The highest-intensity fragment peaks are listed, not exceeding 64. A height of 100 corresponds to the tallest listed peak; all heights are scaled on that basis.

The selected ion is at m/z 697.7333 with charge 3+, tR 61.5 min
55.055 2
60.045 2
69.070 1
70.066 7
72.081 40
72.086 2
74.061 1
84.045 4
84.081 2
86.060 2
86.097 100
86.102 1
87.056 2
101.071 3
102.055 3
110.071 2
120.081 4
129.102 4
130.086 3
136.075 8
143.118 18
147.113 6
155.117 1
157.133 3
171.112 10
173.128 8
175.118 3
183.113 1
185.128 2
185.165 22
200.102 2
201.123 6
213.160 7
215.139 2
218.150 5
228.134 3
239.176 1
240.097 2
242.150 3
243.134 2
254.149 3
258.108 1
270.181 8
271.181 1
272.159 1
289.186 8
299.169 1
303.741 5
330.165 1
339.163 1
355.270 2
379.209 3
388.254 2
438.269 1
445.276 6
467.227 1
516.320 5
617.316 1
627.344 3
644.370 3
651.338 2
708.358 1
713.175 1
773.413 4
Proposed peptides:
  AVGTEHLLLALSLEQAGVAAK	99%
Molecular formula: C93H159N25O29
Calculated monoisotopic mass: 2090.1736 Da
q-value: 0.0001
Protein's organism: Fructobacillus tropaeoli
Precursor neutral mass: 2090.178 Da
Order taken from the database: A1-V2, T4-L13, Q15-A16
Peaks accounted for: 86.097 [Imm-L/I]; 72.081 [Imm-V]; 143.118 [a_2]; 171.112 [b_2]; 289.186 [y_3]; 201.123 [y_2-NH3]; 147.113 [y_1]; 445.276 [y_5]; 218.150 [y_2]; 129.102 [y_1-H2O]; 773.413 [y_8]; 84.045 [Imm-E-H2O]; 644.370 [y_7]; 102.055 [Imm-E]; 101.071 [Imm-Q]; 130.086 [y_1-NH3]; 157.133 [int. LA-CO]; 242.150 [int. VAA]; 228.134 [b_3]; 627.344 [y_7-NH3]; 185.128 [int. LA]; 243.134 [int. LE]; 215.139 [int. LE-CO]; 60.045 [Imm-S]; 110.071 [Imm-H]; 240.097 [int. EQ-H2O]; 388.254 [y_4]; 84.081 [Imm-K-NH3]; 200.102 [int. QA]; 299.169 [int. AGVA]; 330.165 [int. SLE]; 272.159 [y_3-NH3]; 258.108 [int. EQ]; 74.061 [y_1++]

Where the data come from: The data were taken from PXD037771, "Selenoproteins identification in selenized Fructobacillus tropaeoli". Sample species: Fructobacillus tropaeoli. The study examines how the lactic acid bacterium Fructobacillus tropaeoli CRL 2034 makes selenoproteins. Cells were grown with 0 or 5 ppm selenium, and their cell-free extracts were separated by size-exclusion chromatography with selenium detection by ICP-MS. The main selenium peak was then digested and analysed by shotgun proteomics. Experimental condition: strain: CRL 2034; material: cell-free extract; medium: MRSf; time: 24 h growth; extract: size-exclusion chromatography selenium peak fraction, trypsin digest. The protease here was trypsin. The mass spectrometer used was Q Exactive HF, with HCD as the fragmentation method.